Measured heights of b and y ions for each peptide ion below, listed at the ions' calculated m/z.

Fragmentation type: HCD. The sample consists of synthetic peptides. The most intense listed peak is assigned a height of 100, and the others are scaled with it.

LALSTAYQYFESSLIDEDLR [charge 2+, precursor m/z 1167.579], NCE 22
175.119,13 y1
185.128,7 b2
288.203,21 y2
298.213,9 b3
385.245,8 b4
403.230,21 y3
486.292,8 b5
532.273,19 y4
557.329,28 b6
647.299,100 y5
720.393,26 b7
760.384,50 y6
848.451,36 b8
873.468,25 y7
960.500,37 y8
975.460,11 y16++
1011.515,36 b9
1018.976,18 y17++
1047.532,67 y9
1075.518,20 y18++
1158.583,70 b10
1176.574,55 y10
1287.626,24 b11
1323.643,82 y11
1374.658,12 b12
1461.690,2 b13
1486.706,75 y12
1574.774,8 b14
1614.765,47 y13
1687.858,16 b15
1777.828,46 y14
1802.885,4 b16
1848.865,19 y15
1949.913,7 y16

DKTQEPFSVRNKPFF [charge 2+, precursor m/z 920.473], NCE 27
410.207,50 y3
602.278,38 b5
715.873,38 b12++
798.912,38 y13++
808.446,12 y6
837.934,38 b14++
862.960,62 y14++
1238.668,100 y10
1367.711,12 y11
1430.739,25 b12

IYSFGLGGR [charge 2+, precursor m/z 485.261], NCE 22
277.155,33 b2
289.162,6 y3
347.188,2 y7++
364.187,8 b3
402.246,3 y4
428.719,3 y8++
459.267,17 y5
606.336,14 y6
693.368,100 y7
856.431,16 y8

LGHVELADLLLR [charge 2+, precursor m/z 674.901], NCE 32
175.119,13 y1
288.203,4 y2
308.172,100 b3
401.287,3 y3
407.240,21 b4
514.371,29 y4
536.283,16 b5
589.848,55 y10++
618.359,16 y11++
629.398,11 y5
649.367,7 b6
700.435,26 y6
720.404,3 b7
813.519,30 y7
835.431,4 b8
942.562,85 y8
948.515,3 b9
1041.630,55 y9
1061.599,2 b10
1235.711,1 y11

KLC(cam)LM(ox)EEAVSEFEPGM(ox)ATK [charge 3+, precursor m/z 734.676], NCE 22
147.113,4 y1
248.160,3 y2
310.657,8 y6++
319.198,5 y3
375.179,2 y7++
402.217,2 b3
448.713,7 y8++
460.714,7 b7++
496.233,23 b8++
513.234,2 y9++
515.301,2 b4
523.254,4 y5
545.767,17 b9++
556.750,9 y10++
589.283,10 b10++
606.284,2 y11++
620.307,100 y6
653.805,10 b11++
662.336,5 b5
727.339,11 b12++
749.350,30 y7
791.379,4 b6
791.860,9 b13++
896.418,51 y8
920.422,13 b7
977.933,1 b17++
991.459,38 b8
1025.461,14 y9
1090.527,33 b9
1112.493,33 y10
1177.559,7 b10
1211.561,4 y11
1306.602,15 b11
1582.713,5 b13

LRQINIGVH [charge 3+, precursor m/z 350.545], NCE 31
156.077,100 y1
199.629,5 b3++
255.145,7 y2
270.192,24 b2
312.167,30 y3
398.251,50 b3
425.251,12 y4
468.772,1 y8++
511.335,19 b4
539.294,3 y5
625.378,21 b5

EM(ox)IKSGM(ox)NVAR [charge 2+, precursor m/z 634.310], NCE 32
175.119,16 y1
246.156,7 y2
277.085,57 b2
345.224,1 y3
390.169,12 b3
439.729,28 y8++
459.267,5 y4
496.271,32 y9++
569.789,18 y10++
605.296,4 b5
606.303,1 y5
663.324,29 y6
750.356,100 y7
878.451,51 y8
991.535,27 y9